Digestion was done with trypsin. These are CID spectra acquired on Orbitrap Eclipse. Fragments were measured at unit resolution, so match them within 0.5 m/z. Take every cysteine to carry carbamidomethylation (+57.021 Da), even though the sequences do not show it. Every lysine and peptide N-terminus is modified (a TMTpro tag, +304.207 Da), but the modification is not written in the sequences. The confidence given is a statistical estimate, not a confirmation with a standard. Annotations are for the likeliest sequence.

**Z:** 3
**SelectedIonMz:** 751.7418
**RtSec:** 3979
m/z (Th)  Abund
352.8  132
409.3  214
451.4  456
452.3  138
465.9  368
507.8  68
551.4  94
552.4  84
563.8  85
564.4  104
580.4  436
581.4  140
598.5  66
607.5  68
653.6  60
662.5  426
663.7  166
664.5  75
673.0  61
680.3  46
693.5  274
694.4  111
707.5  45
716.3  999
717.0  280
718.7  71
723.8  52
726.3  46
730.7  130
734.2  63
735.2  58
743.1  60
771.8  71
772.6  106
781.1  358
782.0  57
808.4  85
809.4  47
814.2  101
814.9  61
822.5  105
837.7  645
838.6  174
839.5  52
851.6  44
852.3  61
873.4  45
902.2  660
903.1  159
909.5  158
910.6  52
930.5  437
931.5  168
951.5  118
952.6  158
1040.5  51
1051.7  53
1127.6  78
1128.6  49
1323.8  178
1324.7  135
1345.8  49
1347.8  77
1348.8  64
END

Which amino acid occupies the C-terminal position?
K (lysine).

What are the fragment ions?
| m/z | ion |
|---|---|
| 352.8 | b3++ |
| 409.3 | b4++ |
| 451.4 | y1 |
| 452.3 | y1 isotope |
| 465.9 | b5++ |
| 563.8 | b7++ |
| 564.4 | y7++ |
| 580.4 | y2 |
| 581.4 | y2 isotope |
| 598.5 | b8-H2O++ |
| 607.5 | b8++ |
| 662.5 | y9++ |
| 673.0 | b9++ |
| 693.5 | y3 |
| 694.4 | y3 isotope |
| 707.5 | b10-H2O++ |
| 716.3 | b10++ |
| 781.1 | b11++ |
| 822.5 | y4 |
| 837.7 | b12++ |
| 902.2 | b13++ |
| 909.5 | y5 |
| 910.6 | y5 isotope |
| 930.5 | b5 |
| 931.5 | b5 isotope |
| 1040.5 | y6 |
| 1127.6 | y7 |
| 1128.6 | y7 isotope |
| 1323.8 | y9 |
| 1324.7 | y9 isotope |

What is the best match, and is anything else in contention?
1. DHM[Oxidation]LIPVSMSELEK, probability 99%